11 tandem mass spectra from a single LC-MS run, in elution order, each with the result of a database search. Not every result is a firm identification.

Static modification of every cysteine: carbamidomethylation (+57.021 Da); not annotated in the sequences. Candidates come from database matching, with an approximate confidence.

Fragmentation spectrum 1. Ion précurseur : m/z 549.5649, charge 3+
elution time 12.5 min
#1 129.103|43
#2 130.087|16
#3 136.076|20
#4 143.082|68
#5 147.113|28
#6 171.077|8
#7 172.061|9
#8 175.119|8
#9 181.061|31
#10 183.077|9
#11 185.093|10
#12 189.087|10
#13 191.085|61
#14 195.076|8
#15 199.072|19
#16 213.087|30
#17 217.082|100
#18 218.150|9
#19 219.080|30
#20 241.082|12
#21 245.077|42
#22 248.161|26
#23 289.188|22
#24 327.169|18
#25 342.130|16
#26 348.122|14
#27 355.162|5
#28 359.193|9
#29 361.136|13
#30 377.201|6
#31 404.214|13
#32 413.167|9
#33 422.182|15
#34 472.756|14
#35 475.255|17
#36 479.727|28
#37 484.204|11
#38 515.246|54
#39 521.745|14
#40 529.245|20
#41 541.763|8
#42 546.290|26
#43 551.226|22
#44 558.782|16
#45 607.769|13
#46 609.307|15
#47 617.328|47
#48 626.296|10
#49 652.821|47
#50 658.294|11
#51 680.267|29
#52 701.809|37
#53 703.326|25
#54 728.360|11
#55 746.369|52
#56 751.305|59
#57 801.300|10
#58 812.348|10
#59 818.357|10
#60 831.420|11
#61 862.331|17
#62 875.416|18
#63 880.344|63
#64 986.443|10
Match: not identified

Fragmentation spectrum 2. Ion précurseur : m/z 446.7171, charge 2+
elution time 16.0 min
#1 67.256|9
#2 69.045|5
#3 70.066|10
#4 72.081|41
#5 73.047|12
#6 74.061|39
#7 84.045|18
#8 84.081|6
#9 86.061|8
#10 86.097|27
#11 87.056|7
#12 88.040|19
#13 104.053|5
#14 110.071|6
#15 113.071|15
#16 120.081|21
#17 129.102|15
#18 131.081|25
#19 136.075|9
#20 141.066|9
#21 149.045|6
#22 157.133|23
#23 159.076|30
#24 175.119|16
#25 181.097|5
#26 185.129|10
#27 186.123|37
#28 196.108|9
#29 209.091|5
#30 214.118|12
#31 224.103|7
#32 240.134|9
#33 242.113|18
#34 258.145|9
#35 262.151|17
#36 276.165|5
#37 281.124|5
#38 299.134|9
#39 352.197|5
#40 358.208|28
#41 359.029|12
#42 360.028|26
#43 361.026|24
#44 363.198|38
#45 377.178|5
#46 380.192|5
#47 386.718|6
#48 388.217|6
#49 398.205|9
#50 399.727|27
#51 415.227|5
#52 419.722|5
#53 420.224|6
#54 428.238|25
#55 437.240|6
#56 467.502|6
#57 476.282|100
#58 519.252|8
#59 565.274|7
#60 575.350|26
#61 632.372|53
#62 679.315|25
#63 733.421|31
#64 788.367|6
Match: NVNFNER, probability 0.30
Fragment matches: 175.119 = y1, 565.274 = y4, 679.315 = y5, 214.118 = b2, 196.108 = b2-H2O, 87.056 = a1, 186.123 = a2, 72.081 = Imm-V, 84.045 = Imm-E-H2O, 120.081 = Imm-F

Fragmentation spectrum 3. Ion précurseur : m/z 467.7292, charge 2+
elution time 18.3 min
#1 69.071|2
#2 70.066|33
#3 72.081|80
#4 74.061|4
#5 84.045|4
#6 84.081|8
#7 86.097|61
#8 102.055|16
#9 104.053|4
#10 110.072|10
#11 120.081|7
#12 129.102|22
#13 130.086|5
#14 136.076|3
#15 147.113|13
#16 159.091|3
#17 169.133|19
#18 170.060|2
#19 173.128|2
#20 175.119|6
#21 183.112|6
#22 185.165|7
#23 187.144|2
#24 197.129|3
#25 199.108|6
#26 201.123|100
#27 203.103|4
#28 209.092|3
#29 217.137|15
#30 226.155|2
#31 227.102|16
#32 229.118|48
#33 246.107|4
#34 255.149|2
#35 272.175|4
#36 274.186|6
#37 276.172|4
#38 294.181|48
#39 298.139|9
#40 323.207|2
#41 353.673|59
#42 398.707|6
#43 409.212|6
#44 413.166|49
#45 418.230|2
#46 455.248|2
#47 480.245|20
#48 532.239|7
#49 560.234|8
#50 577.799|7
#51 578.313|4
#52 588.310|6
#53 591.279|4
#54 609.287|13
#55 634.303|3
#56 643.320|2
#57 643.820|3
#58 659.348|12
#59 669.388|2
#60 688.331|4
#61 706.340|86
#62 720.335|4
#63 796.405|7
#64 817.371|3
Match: VEPEADFK, probability 0.98
Fragment matches: 147.113 = y1, 294.181 = y2, 409.212 = y3, 480.245 = y4, 609.287 = y5, 706.340 = y6, 353.673 = y6++, 229.118 = b2, 129.102 = y1-H2O, 130.086 = y1-NH3, 276.172 = y2-H2O, 591.279 = y5-H2O, 688.331 = y6-H2O, 817.371 = y7-H2O, 201.123 = a2, 199.108 = int. EP-CO, 209.092 = int. EP-H2O, 227.102 = int. EP, 298.139 = int. PEA, 413.166 = int. PEAD, 560.234 = int. PEADF, 70.066 = Imm-P, 72.081 = Imm-V, 84.045 = Imm-E-H2O, 84.081 = Imm-K-NH3, 102.055 = Imm-E, 120.081 = Imm-F

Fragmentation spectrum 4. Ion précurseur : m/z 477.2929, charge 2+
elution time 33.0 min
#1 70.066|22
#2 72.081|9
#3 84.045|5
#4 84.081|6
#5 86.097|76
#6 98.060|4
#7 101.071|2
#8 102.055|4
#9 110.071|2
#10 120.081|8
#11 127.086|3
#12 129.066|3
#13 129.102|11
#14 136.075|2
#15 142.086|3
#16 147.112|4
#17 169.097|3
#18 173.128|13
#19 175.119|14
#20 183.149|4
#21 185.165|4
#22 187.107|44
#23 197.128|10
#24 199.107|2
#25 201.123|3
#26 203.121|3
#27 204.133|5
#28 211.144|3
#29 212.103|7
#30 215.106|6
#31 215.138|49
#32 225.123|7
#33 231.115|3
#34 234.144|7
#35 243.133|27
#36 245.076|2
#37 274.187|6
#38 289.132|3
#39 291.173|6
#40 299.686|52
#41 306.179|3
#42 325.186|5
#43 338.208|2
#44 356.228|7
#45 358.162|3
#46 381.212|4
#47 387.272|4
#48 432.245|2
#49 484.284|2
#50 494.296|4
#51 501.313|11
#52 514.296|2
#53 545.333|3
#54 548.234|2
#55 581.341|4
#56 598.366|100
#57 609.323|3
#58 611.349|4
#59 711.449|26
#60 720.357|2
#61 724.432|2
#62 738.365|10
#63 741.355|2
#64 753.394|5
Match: no peptide assigned

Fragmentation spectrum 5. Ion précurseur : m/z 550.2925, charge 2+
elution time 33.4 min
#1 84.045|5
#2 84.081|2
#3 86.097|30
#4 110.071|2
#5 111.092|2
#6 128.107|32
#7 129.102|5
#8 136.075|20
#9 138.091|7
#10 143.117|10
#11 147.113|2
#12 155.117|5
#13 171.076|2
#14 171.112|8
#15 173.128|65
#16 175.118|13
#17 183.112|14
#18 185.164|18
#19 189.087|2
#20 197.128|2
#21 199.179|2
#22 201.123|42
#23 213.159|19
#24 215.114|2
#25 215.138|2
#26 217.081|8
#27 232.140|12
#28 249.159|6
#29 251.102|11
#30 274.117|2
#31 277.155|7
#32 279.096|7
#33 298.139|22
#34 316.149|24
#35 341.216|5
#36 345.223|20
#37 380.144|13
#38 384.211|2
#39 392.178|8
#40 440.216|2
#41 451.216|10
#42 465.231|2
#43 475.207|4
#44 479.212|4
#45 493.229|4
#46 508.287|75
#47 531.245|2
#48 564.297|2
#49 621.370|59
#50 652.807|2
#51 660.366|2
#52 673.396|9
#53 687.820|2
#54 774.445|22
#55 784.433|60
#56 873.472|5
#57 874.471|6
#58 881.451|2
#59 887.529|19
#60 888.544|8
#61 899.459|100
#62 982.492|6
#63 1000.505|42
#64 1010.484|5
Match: unassigned

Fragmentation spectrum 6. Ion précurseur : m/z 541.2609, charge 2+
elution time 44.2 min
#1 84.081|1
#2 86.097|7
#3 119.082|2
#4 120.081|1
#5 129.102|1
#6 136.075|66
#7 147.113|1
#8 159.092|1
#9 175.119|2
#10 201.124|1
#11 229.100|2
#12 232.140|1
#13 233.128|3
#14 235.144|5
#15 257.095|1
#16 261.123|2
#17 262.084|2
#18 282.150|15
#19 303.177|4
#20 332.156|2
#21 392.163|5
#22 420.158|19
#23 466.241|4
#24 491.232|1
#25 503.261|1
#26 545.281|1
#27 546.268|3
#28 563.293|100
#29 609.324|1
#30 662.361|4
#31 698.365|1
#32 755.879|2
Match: not identified

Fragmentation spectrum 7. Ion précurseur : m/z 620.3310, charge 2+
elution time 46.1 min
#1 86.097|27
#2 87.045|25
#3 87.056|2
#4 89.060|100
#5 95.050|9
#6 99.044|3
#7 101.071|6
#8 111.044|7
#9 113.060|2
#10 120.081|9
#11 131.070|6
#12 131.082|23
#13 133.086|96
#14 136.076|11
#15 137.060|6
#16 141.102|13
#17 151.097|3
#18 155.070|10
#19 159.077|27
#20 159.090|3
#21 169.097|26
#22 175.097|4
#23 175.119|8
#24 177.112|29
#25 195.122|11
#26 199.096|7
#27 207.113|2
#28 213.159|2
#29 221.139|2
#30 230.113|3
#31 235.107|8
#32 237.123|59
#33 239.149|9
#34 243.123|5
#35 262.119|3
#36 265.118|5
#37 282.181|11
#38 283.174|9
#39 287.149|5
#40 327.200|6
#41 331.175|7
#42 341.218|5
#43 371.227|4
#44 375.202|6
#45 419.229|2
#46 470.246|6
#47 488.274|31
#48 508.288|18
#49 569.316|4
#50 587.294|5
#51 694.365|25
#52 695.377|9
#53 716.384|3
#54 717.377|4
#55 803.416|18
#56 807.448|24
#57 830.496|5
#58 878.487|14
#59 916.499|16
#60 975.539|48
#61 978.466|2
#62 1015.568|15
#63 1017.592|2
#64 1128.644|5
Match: TYPALWGLYR, probability 0.95
Fragment matches: 175.119 = y1, 508.288 = y4, 694.365 = y5, 807.448 = y6, 878.487 = y7, 975.539 = y8, 488.274 = y8++, 265.118 = b2, 237.123 = a2, 282.181 = int. PAL, 86.097 = Imm-L/I, 136.076 = Imm-Y, 159.090 = Imm-W

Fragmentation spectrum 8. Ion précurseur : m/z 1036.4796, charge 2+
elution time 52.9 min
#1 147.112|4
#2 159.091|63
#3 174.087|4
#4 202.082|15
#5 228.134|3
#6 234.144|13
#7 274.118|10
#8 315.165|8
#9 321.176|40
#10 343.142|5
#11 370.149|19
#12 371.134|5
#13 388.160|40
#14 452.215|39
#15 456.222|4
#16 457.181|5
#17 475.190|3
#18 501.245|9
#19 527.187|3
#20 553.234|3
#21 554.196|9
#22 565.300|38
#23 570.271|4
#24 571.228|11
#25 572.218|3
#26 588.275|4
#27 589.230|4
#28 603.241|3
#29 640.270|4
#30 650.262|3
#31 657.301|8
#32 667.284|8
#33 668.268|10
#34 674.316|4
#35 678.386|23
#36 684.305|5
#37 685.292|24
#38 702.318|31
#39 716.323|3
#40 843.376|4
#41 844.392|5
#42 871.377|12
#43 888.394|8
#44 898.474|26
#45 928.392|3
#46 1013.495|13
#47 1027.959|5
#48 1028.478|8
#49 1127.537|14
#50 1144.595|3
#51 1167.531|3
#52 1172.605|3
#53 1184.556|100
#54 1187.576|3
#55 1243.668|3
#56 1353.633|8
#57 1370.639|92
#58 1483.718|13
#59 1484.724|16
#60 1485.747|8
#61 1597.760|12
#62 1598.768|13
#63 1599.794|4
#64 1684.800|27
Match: unknown

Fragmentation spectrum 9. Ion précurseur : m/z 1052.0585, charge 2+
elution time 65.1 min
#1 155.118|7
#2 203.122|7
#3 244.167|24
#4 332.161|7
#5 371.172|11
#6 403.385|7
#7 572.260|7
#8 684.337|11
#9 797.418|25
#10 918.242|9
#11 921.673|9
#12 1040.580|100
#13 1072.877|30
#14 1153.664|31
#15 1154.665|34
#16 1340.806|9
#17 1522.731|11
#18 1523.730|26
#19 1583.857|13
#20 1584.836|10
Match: AFSTLDESVIPCLAELLPK, probability 0.60
Fragment matches: 244.167 = y2, 1040.580 = y9, 1153.664 = y10, 1583.857 = y14, 371.172 = int. IPC, 684.337 = int. PCLAEL, 1154.665 = y10 M+1

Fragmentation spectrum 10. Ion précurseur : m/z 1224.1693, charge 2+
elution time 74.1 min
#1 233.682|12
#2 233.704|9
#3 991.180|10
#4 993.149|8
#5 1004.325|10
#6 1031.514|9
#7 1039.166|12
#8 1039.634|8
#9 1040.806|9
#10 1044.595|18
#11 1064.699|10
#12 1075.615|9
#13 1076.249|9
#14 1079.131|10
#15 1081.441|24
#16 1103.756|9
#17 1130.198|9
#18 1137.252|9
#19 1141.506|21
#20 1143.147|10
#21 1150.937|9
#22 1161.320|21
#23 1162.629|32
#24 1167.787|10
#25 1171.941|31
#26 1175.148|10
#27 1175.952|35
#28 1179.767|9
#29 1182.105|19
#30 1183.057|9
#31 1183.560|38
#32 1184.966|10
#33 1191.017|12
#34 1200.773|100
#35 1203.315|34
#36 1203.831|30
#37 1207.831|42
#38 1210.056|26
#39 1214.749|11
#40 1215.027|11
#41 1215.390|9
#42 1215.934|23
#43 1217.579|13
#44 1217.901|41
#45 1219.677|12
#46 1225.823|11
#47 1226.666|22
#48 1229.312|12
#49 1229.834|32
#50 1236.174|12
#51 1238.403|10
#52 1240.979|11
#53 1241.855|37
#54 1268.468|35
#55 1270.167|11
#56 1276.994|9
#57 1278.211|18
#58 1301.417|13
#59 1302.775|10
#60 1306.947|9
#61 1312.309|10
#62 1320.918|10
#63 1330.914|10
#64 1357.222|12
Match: unidentified

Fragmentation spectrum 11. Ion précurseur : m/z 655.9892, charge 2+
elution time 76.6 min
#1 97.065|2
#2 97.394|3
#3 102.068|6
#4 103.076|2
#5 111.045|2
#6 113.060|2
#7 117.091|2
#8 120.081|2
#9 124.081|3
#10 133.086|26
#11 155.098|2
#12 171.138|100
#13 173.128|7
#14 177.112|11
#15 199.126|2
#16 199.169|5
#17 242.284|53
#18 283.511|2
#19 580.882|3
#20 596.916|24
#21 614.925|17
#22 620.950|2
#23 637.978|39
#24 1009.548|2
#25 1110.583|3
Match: no reliable match

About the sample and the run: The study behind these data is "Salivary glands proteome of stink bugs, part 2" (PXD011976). Taxon: Nezara viridula. Sample conditions: material: salivary glands; sex and stage: mature female; extract: soluble protein extract, trypsin digest. The proteins underwent trypsin digestion. MS used: Q Exactive Plus.